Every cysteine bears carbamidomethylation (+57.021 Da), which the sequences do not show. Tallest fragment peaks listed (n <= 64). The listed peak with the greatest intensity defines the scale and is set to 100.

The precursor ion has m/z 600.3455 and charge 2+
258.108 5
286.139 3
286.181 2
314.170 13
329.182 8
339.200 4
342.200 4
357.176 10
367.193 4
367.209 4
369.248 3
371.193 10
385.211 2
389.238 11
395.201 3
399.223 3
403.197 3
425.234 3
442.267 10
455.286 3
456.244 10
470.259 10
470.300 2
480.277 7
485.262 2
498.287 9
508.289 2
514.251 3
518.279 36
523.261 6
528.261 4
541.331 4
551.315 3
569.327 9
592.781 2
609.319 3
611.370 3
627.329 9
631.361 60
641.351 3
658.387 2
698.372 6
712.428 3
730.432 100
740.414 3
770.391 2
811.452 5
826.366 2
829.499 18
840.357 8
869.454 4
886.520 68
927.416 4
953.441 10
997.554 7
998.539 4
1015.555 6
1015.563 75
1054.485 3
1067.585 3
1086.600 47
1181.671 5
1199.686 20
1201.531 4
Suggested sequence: IAEGVVIELEK
Confidence: near certain
Mods: none
Molecular formula: C54H94N12O18
Calculated mass: 1198.6809 Da
Mass error: -3.7 ppm
Bonds covered: 8 of 10
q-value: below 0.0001
Species: Akkermansia muciniphila
Measured neutral mass: 1198.676 Da
Stretches of unproven order: L9-K11
Fragment ions: internal-AEG 258.108, internal-EGV 286.139, b3 314.170, internal-VIE 342.200, internal-AEGV 357.176, internal-GVVI 369.248, b4 371.193, y3 389.238, a5 442.267, internal-VIEL 455.286, b5 470.259, internal-IELE 485.262, y9^2+ 508.289, y4 518.279, a6 541.331, b6-H2O 551.315, b6 569.327, y5 631.361, y6-H2O 712.428, y6 730.432, b8 811.452, y7 829.499, y8 886.520, y9-H2O 997.554, y9-NH3 998.539, y9 1015.563, y10 1086.600, precursor 1199.686

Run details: The sample material stems from Akkermansia muciniphila ATCC BAA-835. Sample details: strain: ATCC BAA-835; treatment: monoculture; medium: BHI base medium; material: cell pellet; time: 24 h. Digestion enzyme: trypsin. The experiment used timsTOF Pro as its mass spectrometer.